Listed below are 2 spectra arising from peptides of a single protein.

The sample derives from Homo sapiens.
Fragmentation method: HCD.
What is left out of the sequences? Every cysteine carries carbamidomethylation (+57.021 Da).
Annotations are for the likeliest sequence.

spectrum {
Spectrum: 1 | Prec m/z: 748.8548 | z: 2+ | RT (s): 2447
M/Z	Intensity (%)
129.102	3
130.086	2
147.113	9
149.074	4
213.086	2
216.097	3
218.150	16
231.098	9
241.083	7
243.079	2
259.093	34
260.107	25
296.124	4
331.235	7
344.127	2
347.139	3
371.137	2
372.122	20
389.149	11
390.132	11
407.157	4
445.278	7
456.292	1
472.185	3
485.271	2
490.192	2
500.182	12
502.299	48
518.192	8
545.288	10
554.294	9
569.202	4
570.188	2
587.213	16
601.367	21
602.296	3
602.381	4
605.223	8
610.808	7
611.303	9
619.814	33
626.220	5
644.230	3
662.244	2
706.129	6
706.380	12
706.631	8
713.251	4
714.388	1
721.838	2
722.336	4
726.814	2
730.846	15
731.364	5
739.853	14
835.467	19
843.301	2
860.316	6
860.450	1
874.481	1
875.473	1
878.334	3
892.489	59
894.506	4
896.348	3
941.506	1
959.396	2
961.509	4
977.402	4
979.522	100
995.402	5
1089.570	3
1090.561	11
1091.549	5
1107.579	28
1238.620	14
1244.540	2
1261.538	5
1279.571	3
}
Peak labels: {"129.102": "y1-H2O", "130.086": "y1-NH3", "147.113": "y1", "216.097": "internal QS", "218.150": "y2", "231.098": "a2", "241.083": "b2-H2O", "259.093": "b2", "260.107": "internal MQ", "331.235": "y3", "347.139": "internal MQS", "371.137": "internal EMQ-H2O", "372.122": "b3-H2O", "389.149": "internal EMQ", "390.132": "b3", "445.278": "y4", "485.271": "y5-NH3", "500.182": "b4-H2O", "502.299": "y5", "518.192": "b4", "545.288": "y11-H2O++", "554.294": "y11++", "587.213": "b5-H2O", "601.367": "y6", "605.223": "b5", "610.808": "y12-H2O++", "611.303": "y12-NH3++", "619.814": "y12++", "644.230": "b6-H2O", "662.244": "b6", "739.853": "prec-H2O++", "835.467": "y8", "874.481": "y9-H2O", "878.334": "b8-H2O", "892.489": "y9", "896.348": "b8", "961.509": "y10-H2O", "977.402": "b9-H2O", "979.522": "y10", "1089.570": "y11-H2O", "1090.561": "y11-NH3", "1107.579": "y11", "1238.620": "y12", "1279.571": "b12"}
Shortlist:
1) EEMQSGSFVGNLAK	0.99

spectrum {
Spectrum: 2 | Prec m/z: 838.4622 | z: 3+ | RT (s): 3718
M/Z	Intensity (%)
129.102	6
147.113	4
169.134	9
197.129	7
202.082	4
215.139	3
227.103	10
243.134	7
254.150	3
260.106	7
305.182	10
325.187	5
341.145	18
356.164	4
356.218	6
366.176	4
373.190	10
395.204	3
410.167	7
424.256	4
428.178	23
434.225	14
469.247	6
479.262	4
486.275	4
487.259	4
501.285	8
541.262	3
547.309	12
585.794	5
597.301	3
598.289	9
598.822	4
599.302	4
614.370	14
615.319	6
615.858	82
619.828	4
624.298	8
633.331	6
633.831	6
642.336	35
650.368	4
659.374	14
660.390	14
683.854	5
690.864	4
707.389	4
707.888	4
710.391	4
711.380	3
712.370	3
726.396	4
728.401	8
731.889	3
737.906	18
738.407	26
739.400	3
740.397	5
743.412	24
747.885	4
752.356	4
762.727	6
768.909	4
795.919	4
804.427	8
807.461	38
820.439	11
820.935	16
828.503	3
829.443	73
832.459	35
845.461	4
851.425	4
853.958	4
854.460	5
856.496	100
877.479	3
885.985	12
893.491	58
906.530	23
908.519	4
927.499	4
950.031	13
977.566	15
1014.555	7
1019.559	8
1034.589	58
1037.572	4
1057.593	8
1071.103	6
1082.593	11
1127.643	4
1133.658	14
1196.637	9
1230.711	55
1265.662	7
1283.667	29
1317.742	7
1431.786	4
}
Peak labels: {"129.102": "y1-H2O", "147.113": "y1", "169.134": "internal PV-CO", "197.129": "internal PV", "202.082": "internal NS", "215.139": "internal LE-CO", "227.103": "internal PE", "243.134": "internal LE", "254.150": "internal PVG", "260.106": "internal QM", "305.182": "y3", "325.187": "internal PVGA", "341.145": "internal PEN", "356.218": "internal LLE", "373.190": "internal QML", "424.256": "internal PVGAV", "428.178": "internal PENS", "434.225": "y4", "486.275": "internal QMLL", "487.259": "internal MLLE", "501.285": "b4", "547.309": "y5", "598.822": "b10++", "614.370": "b5", "615.858": "y12++", "624.298": "internal PENSPV", "633.331": "b11-H2O++", "633.831": "b11-H2O++ isotope", "642.336": "b11++", "650.368": "y13-H2O++", "659.374": "y13++", "660.390": "y6", "690.864": "b12++", "707.389": "y14-H2O++", "707.888": "y14-NH3++", "731.889": "b13-NH3++", "740.397": "b13++", "743.412": "b6", "768.909": "b14++", "795.919": "b15-NH3++", "804.427": "b15++", "807.461": "y7", "820.439": "y16-H2O++", "820.935": "y16-NH3++", "828.503": "a7", "829.443": "y16++", "832.459": "prec-H2O+++", "853.958": "b16++", "854.460": "b16++ isotope", "856.496": "b7", "877.479": "y17-NH3++", "885.985": "y17++", "906.530": "y8", "927.499": "b17++", "977.566": "y9", "1034.589": "y10", "1082.593": "b9", "1133.658": "y11", "1196.637": "b10", "1230.711": "y12", "1265.662": "b11-H2O", "1283.667": "b11", "1317.742": "y13", "1431.786": "y14"}
Shortlist:
1) KQMLLEIPENSPVGAVFLLESAK	0.99

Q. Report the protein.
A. Protocadherin beta-11 (PCDHB11, Q9Y5F2).

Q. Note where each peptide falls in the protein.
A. EEMQSGSFVGNLAK (37-50), KQMLLEIPENSPVGAVFLLESAK (136-158).

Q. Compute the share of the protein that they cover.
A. Coverage 5% (37/797 residues).